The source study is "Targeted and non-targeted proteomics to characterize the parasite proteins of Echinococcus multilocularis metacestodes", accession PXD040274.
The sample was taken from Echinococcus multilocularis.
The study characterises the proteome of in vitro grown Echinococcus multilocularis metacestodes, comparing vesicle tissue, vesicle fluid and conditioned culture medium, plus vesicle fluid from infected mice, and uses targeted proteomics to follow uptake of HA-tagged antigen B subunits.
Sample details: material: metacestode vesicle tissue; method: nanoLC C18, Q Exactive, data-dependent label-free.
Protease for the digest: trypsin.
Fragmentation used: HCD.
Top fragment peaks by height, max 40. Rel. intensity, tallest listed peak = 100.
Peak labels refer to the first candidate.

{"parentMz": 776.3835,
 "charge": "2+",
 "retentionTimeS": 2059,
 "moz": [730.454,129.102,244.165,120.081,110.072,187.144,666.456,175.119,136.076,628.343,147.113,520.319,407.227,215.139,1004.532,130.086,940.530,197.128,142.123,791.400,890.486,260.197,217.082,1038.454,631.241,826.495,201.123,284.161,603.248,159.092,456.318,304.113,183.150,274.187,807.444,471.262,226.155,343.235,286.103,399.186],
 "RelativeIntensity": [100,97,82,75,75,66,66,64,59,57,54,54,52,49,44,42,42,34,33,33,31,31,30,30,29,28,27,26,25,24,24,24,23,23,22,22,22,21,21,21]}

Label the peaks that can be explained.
{"730.454": "y6", "129.102": "y1-H2O", "187.144": "a2", "666.456": "y6-CH4SO", "147.113": "y1", "520.319": "y4", "407.227": "y3", "215.139": "b2", "1004.532": "y8", "130.086": "y1-NH3", "940.530": "y8-CH4SO", "197.128": "b2-H2O", "890.486": "y7", "260.197": "y2", "456.318": "y4-CH4SO", "304.113": "TDS internal", "471.262": "PILM[+15.9949] internal", "343.235": "y3-CH4SO", "286.103": "TDS-H2O internal", "399.186": "b4-H2O"}

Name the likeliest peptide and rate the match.
LTDSMNC[+57.0215]PILM[+15.9949]IK
ID confidence: confident, 99%

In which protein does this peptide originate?
Asparagine--tRNA ligase, cytoplasmic (EmuJ_000348300, A0A068Y2U0), residues 438 to 450 (other genes whose proteins hold it: 2).

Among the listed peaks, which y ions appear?
y1, y2, y3, y4, y6, y7 and y8.